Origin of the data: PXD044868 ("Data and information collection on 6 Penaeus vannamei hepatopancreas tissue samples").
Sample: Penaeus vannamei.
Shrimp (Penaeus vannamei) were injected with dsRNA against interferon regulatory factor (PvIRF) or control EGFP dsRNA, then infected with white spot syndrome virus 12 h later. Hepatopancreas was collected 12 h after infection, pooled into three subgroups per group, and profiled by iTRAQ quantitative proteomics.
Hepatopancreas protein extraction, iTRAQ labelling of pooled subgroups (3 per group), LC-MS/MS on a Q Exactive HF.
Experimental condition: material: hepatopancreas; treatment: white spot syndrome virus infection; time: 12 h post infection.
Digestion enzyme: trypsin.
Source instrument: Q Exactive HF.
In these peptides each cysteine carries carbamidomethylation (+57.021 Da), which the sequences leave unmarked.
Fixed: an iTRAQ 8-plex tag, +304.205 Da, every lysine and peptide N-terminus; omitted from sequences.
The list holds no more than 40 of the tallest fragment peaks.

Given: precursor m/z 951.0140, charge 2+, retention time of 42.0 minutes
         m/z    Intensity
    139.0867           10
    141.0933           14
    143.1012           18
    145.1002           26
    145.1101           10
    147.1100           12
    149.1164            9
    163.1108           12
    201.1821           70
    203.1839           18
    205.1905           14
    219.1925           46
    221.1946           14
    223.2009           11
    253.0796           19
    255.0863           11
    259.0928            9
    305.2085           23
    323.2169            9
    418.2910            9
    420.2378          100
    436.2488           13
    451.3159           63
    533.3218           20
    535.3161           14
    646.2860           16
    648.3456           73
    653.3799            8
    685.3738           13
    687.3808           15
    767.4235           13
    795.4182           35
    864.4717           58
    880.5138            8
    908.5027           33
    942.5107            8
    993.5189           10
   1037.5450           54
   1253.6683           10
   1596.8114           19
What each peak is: [(451.3159, "y1 +K"), (653.3799, "y3 +SD"), (767.4235, "y4 +N"), (864.4717, "y5 +P"), (993.5189, "y6 +E"), (1253.6683, "y8 +FL"), (420.2378, "b1 +D"), (533.3218, "b2 +I"), (648.3456, "b3 +D"), (795.4182, "b4 +F"), (908.5027, "b5 +L"), (1037.5450, "b6 +E"), (942.5107, "precursor-NH3^2")]
Best hit: DIDFLEPNSDK, probability 99%
Modifications: only the fixed ones
Molecular formula: C70[13C]14H133N19[15N]2O28
Mass error: +5.0 ppm
Explained intensity: 51%
Backbone bonds with an ion: 9 of 10
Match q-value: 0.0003
Protein's organism: Penaeus vannamei